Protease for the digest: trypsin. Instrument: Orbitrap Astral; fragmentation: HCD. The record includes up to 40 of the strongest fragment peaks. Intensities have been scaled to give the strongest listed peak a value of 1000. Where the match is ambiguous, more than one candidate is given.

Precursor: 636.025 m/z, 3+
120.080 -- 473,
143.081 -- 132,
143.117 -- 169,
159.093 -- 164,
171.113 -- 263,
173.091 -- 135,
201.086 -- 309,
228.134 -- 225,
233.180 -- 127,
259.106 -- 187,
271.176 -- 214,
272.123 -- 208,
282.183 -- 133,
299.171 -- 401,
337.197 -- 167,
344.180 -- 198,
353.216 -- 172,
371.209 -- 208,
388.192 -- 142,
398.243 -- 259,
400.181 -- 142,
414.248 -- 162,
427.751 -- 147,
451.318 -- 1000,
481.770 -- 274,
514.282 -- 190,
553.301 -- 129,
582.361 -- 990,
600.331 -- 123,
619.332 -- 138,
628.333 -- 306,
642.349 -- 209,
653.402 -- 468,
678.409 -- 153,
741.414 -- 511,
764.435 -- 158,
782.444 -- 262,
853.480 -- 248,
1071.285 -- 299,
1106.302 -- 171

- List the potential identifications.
  VAGAVTELIQAAEAMK[TMTpro] (99%)

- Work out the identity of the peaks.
  AA internal = 143.081, a2 = 143.117, b2 = 171.113, AE-28 internal = 173.091, AE internal = 201.086, b3 = 228.134, a4 = 271.176, AAE internal = 272.123, b4 = 299.171, TEL internal = 344.180, b5 = 398.243, QAAE internal = 400.181, y1 = 451.318, y2 = 582.361, b7 = 628.333, y3 = 653.402, b8 = 741.414, y4-18 = 764.435, y4 = 782.444, y5 = 853.480

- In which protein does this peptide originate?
  Talin-2 (TLN2, Q9Y4G6), residues 2277 to 2292.